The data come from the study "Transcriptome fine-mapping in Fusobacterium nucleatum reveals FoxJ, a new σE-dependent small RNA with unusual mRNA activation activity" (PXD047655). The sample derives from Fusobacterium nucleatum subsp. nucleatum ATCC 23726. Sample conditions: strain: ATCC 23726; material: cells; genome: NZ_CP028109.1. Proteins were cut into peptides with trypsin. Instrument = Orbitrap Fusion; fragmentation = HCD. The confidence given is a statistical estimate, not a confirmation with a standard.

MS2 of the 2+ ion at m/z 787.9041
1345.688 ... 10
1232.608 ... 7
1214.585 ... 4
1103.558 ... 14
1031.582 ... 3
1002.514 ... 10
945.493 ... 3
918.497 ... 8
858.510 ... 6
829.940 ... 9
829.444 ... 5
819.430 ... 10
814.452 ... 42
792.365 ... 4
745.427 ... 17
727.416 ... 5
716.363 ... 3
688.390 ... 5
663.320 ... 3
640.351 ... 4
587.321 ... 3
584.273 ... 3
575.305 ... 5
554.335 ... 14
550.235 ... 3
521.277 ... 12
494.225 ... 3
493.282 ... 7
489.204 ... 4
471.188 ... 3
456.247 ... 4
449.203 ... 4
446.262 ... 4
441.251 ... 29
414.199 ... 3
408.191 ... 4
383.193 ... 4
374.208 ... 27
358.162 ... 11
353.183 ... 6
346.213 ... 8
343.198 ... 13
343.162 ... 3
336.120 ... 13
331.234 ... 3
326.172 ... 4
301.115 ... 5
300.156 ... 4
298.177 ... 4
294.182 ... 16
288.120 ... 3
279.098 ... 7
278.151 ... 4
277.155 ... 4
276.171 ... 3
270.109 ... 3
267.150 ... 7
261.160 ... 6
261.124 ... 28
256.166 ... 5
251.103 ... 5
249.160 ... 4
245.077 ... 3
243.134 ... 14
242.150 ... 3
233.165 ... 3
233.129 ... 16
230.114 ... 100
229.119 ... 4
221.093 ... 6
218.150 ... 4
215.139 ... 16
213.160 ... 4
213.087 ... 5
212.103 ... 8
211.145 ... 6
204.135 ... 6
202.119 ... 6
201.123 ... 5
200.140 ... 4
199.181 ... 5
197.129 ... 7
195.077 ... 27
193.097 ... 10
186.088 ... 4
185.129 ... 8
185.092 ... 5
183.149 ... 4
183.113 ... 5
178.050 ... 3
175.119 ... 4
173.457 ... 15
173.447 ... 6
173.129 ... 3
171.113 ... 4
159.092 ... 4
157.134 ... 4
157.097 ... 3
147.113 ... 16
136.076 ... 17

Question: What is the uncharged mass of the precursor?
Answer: Result 1573.794 Da; calc: (m/z − 1.00728) × 2.

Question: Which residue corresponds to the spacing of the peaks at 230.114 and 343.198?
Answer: The interval measures 113.084 and matches leucine or isoleucine (L/I), residue mass 113.084.

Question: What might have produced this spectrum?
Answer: TQLETGMPYIFFK - confident

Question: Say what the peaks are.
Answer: {"136.076": "immonium Y", "147.113": "y1", "202.119": "a2", "212.103": "b2-H2O", "213.087": "b2-NH3", "230.114": "b2", "270.109": "ETG-H2O internal", "276.171": "y2-H2O", "277.155": "y2-NH3", "288.120": "ETG internal", "294.182": "y2", "326.172": "b3-NH3", "343.198": "b3", "374.208": "PYI internal", "441.251": "y3", "521.277": "PYIF internal", "554.335": "y4", "814.452": "y6", "945.493": "y7", "1002.514": "y8", "1103.558": "y9", "1214.585": "y10-H2O", "1232.608": "y10", "1345.688": "y11"}
Apparently also in the isolation window: LEDANLVMIEDLAK [z=2] - y2 218.150, b2 243.134, y3 331.234, b3 358.162, y4 446.262, y5 575.305, y6 688.390, y7 819.430, y8 918.497, y9 1031.582